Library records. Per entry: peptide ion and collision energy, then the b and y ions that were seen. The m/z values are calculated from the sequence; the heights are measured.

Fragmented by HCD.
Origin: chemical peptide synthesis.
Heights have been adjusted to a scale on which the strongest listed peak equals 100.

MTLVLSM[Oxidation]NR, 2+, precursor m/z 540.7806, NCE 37
[175.119,15][y1] [233.095,41][b2]
[289.162,9][y2] [346.180,25][b3]
[436.197,6][y3] [445.248,4][b4]
[523.229,52][y4] [636.313,100][y5]
[735.382,51][y6] [848.466,29][y7]
[949.514,10][y8]

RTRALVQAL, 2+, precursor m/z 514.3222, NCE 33
[132.102,55][y1] [203.139,33][y2]
[299.693,10][b5 2+] [331.198,7][y3]
[349.227,21][b6 2+] [413.256,100][b7 2+]
[414.257,10][b3] [448.775,47][b8 2+]
[697.447,9][b6] [770.488,8][y7]
[871.536,15][y8]

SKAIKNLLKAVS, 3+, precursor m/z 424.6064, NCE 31
[106.050,100][y1] [205.118,31][y2]
[216.134,80][b2] [287.171,46][b3]
[321.700,19][b6 2+] [378.242,9][b7 2+]
[400.255,47][b4] [404.250,51][y4]
[436.782,45][y8 2+] [493.324,10][y9 2+]
[498.832,17][b9 2+] [517.334,66][y5]
[528.350,27][b5] [528.842,68][y10 2+]
[534.350,67][b10 2+] [583.885,19][b11 2+]
[642.393,8][b6] [744.461,30][y7]
[755.477,8][b7] [868.561,21][b8]
[872.556,11][y8]

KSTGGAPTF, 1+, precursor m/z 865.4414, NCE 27
[267.134,2][y2] [317.182,2][b3]
[364.187,35][y3] [431.225,5][b5]
[435.224,4][y4] [502.262,100][b6]
[549.267,3][y6] [599.315,6][b7]
[650.314,7][y7] [700.362,16][b8]
[737.346,5][y8]

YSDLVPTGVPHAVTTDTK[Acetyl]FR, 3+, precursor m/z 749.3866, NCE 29
[175.119,2][y1] [251.103,5][b2]
[366.130,42][b3] [479.214,19][b4]
[578.282,7][b5] [593.341,11][y4]
[609.317,6][y10 2+] [657.844,49][y11 2+]
[708.367,3][y5] [735.889,4][y13 2+]
[786.412,4][y14 2+] [809.415,3][y6]
[834.939,100][y15 2+] [884.473,12][y16 2+]
[910.463,15][y7] [998.529,4][y18 2+]
[1009.531,13][y8] [1042.045,1][y19 2+]
[1080.568,15][y9] [1217.627,5][y10]
[1314.680,40][y11]

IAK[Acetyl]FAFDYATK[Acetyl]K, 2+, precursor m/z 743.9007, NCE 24
[147.113,6][y1] [185.128,7][b2]
[317.218,8][y2] [355.234,89][b3]
[418.266,14][y3] [489.303,10][y4]
[502.302,15][b4] [573.340,14][b5]
[651.840,81][y10 2+] [652.366,24][y5]
[687.359,17][y11 2+] [720.408,5][b6]
[767.393,24][y6] [835.435,4][b7]
[914.462,49][y7] [985.499,75][y8]
[998.498,3][b8] [1069.535,4][b9]
[1132.567,100][y9] [1170.583,1][b10]
[1302.673,14][y10] [1340.688,1][b11]
[1373.710,5][y11]

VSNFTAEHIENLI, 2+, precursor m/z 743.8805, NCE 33
[132.102,41][y1] [187.108,67][b2]
[245.186,53][y2] [301.151,68][b3]
[359.229,9][y3] [448.219,28][b4]
[549.267,9][b5] [621.791,20][b11 2+]
[678.333,8][b12 2+] [738.414,26][y6]
[749.346,10][b7] [867.457,10][y7]
[886.405,59][b8] [938.494,24][y8]
[999.489,41][b9] [1039.542,48][y9]
[1128.532,59][b10] [1186.610,21][y10]
[1242.575,100][b11] [1300.653,14][y11]
[1355.659,16][b12] [1387.685,14][y12]

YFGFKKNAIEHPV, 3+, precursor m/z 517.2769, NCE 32
[215.139,100][y2] [311.139,11][b2]
[352.198,8][y3] [368.160,3][b3]
[454.253,2][y8 2+] [481.241,5][y4]
[518.301,9][y9 2+] [591.835,4][y10 2+]
[594.325,5][y5] [620.346,56][y11 2+]
[665.362,5][y6] [668.346,7][b11 2+]
[693.880,29][y12 2+] [779.405,8][y7]
[907.500,8][y8] [1035.595,2][y9]

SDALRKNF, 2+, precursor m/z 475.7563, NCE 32
[166.086,24][y1] [203.066,77][b2]
[274.103,31][b3] [280.129,11][y2]
[336.195,5][b6 2+] [339.208,8][y5 2+]
[374.727,85][y6 2+] [393.217,46][b7 2+]
[408.224,10][y3] [432.240,37][y7 2+]
[543.289,15][b5] [564.325,37][y4]
[671.383,48][b6] [677.409,49][y5]
[748.446,100][y6] [785.426,17][b7]
[863.473,26][y7]

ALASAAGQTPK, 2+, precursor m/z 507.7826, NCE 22
[185.128,100][b2] [244.166,14][y2]
[256.166,43][b3] [336.687,4][y7 2+]
[343.198,18][b4] [345.213,10][y3]
[380.203,5][y8 2+] [414.235,22][b5]
[415.722,34][y9 2+] [472.264,8][y10 2+]
[473.272,4][y4] [485.272,17][b6]
[530.293,58][y5] [542.293,2][b7]
[601.330,73][y6] [670.352,3][b8]
[672.367,39][y7] [759.400,66][y8]
[771.400,5][b9] [830.437,99][y9]